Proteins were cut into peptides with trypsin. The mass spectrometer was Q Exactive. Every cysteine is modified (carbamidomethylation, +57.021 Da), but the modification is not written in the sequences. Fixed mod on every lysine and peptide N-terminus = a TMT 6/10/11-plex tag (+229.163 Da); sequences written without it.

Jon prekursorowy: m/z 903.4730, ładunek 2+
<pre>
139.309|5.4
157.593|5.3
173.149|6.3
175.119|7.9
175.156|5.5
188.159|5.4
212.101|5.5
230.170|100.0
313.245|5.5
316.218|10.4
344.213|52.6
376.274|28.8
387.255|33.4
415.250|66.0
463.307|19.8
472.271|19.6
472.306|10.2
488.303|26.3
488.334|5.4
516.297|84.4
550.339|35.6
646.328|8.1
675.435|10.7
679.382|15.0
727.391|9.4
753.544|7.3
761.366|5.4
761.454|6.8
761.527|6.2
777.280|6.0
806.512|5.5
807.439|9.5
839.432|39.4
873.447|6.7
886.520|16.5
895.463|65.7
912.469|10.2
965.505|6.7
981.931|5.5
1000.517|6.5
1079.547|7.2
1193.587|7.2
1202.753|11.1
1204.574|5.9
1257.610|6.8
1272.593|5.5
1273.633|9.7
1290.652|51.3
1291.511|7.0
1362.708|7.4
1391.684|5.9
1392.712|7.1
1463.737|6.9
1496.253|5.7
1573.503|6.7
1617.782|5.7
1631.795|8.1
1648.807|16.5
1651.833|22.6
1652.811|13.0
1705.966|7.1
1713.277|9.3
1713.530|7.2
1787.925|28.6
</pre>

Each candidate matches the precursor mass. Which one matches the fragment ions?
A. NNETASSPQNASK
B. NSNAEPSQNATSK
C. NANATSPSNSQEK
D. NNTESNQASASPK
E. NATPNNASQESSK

Best fit: E
Matched b and y ion counts: 4 for A, 3 for B, 4 for C, 3 for D and 15 for E.

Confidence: 0.99
Labelled peaks:
212.101  internal PN
230.170  intact tag
316.218  a1
344.213  b1
376.274  y1
387.255  a2
415.250  b2
463.307  y2
488.303  a3
516.297  b3
550.339  y3
679.382  y4
727.391  b5
807.439  y5
912.469  b7
965.505  y7
1079.547  y8
1193.587  y9
1273.633  y10-NH3
1290.652  y10
1391.684  y11